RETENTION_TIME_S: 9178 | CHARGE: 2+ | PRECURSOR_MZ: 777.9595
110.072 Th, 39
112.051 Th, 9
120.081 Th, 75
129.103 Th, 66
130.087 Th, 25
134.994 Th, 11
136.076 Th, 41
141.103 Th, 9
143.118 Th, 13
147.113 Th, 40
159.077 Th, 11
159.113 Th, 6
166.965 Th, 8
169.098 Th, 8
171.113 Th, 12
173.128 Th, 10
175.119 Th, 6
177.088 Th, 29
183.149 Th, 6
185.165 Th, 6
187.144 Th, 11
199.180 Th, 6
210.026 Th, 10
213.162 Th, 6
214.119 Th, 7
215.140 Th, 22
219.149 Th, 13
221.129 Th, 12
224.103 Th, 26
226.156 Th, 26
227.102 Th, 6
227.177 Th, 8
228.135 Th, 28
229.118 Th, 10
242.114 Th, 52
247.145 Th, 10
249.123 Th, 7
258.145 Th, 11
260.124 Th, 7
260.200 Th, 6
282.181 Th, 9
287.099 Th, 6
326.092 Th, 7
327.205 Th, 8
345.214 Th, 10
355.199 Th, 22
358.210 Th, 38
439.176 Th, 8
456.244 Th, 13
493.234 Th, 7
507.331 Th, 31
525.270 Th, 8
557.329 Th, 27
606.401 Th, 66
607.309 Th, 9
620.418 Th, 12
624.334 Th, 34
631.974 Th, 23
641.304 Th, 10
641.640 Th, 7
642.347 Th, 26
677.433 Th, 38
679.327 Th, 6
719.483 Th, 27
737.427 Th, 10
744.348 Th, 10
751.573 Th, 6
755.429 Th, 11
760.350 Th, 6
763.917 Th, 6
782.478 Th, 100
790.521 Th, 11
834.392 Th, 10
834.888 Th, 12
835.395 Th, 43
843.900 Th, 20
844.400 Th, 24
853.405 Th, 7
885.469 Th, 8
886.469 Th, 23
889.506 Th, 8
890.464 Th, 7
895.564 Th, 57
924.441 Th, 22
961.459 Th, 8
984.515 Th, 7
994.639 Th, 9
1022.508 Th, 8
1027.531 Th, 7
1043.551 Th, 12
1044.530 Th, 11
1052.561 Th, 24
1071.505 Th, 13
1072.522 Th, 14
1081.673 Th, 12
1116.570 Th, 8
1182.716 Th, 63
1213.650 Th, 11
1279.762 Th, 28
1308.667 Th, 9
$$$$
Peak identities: y2 +AS 177.088; y6 557.329; y8 +PK 782.478; y9 +L 895.564; y10 +V 994.639; y11 +S 1081.673; y12 +T 1182.716; b2 +GT 159.077; b3 +T 260.124; b13 1279.762; y3-H2O 258.145; b3-H2O 242.114; b4-H2O 355.199; b5-H2O 456.244; b7-H2O 642.347; b8-H2O 755.429; PAL internal 282.181; PKPAL internal 507.331; PKPALV internal 606.401
Candidate: GTTITSVLPKPALVAS (prob. 99%)
PTMs: none
Molecular formula: C70H123N17O22
Explained intensity: 32%
Bond coverage: 10 of 15
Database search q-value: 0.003
Protein match: Carbamoyl-phosphate synthase [ammonia], mitochondrial (Cps1, Q8C196)
Position in protein: 403-418
Species: Mus musculus
Cleavage: one end was not made by the enzyme
Order not shown by the fragments: G1-T2, P9-K10, P11-L13, A15-S16

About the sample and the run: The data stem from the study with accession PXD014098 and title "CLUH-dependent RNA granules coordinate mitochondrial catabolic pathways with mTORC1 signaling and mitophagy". The sample was obtained from Mus musculus. Experimental condition: material: primary hepatocytes; genotype: liver-specific Cluh knockout. The digesting enzyme was trypsin. Acquired on Q Exactive with HCD.